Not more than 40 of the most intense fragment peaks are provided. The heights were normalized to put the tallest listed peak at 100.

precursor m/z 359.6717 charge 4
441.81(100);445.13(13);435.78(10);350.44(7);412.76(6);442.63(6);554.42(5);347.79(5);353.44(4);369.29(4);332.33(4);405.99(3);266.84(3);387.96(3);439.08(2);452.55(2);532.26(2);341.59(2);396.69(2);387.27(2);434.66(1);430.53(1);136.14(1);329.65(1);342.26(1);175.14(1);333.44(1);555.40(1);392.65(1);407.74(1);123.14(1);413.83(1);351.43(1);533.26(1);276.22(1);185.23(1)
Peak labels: 441.81 -> y8^2+, 554.42 -> b4, 387.96 -> b6^2+ +GY, 555.40 -> b4 M+1
Proposed sequence: FSYRGYEPSSSR
Match confidence: probable
Next best: none
Modified residues: none
Chemical formula: C63H90N18O21
Calculated mass: 1434.6528 Da
Error: +3.4 ppm
Bond coverage: 2 of 11
Source protein: Tripartite motif-containing protein 3 (CGI_10019322, K1R1M9)
Species: Magallana gigas
Neutral mass: 1434.658 Da
Order not fixed by the main ion series: F1-R4, G5-Y6, E7-R12

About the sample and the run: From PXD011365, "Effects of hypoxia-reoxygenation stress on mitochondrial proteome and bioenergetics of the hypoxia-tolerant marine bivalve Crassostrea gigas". This one is from Magallana gigas. Conditions of this sample: material: gill mitochondria; extract: phosphoprotein-enriched mitochondrial proteins. Protease used: trypsin. Fragment tolerance: 0.5 m/z.